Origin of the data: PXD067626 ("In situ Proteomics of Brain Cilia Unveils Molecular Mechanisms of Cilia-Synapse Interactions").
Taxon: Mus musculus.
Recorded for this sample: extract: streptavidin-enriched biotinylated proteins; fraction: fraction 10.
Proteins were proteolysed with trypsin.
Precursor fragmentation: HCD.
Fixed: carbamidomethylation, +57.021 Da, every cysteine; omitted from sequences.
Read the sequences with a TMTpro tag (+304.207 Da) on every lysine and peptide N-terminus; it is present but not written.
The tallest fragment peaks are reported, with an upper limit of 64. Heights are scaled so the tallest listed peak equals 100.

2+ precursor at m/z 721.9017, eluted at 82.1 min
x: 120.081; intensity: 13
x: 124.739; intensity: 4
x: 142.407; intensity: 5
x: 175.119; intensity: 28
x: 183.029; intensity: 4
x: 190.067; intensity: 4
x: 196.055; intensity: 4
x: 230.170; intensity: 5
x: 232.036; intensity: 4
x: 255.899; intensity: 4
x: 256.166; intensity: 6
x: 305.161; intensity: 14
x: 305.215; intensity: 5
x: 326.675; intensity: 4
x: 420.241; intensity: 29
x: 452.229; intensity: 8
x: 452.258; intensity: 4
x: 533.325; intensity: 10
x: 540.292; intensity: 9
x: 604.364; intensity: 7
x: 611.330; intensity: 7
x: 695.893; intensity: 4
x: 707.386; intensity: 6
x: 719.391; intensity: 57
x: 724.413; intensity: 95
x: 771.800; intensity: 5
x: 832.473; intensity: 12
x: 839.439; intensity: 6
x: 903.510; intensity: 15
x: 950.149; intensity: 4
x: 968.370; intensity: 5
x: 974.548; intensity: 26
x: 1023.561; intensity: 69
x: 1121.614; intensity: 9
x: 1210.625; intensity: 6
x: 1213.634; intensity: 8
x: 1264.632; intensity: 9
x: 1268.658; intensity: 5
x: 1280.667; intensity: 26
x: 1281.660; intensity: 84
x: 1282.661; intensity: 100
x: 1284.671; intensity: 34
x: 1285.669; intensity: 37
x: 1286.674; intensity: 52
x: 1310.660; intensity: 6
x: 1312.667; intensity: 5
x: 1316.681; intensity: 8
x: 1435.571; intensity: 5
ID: DLADIAAFFR (99%)
Molecular formula: C61[13C]7H104N14[15N]2O18
Explained intensity: 49%
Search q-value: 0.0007
Residues the ladder does not order: none
Peak assignments: 724.41 = y6, 1023.56 = y9, 719.39 = b4, 420.24 = b1, 175.12 = y1, 974.55 = b7, 903.51 = b6, 305.16 = y2-NH3, 120.08 = immonium F, 832.47 = b5, 533.33 = b2, 540.29 = y4, 1121.61 = b8, 452.23 = y3-NH3, 611.33 = y5, 604.36 = b3, 256.17 = internal IAA, 839.44 = y7, 707.39 = y6-NH3, 305.22 = intact tag